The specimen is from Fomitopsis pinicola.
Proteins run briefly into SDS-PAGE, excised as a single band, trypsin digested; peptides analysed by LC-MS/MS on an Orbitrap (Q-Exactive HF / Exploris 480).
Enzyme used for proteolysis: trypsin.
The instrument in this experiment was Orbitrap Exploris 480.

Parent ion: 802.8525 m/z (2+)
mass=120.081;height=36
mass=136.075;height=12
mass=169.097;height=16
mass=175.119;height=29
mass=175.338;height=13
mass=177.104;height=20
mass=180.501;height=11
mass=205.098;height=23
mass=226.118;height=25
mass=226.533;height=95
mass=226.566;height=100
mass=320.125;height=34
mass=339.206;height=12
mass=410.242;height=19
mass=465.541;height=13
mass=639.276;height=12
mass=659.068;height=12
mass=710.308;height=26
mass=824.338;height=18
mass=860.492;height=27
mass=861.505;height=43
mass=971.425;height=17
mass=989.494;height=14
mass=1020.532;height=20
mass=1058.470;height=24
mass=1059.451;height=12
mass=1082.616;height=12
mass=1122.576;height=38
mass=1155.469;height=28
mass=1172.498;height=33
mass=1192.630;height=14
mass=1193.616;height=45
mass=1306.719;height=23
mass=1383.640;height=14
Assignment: GFDLNSFNAGDYER (confident, 99%)
PTMs: none | Theoretical neutral mass: 1603.6903 Da | Matched intensity: 30% | Measured neutral mass: 1603.690 Da | Residues the ladder does not order: G1-F2, N5-S6, F7-N8, G10-E13
Peaks accounted for: y1 +R = 175.119, y5 = 639.276, y6 +A = 710.308, y8 +FN = 971.425, y10 +NS = 1172.498, b2 +GF = 205.098, b3 +D = 320.125, y10-NH3 = 1155.469, a2 = 177.104, imm(F) = 120.081, imm(Y) = 136.075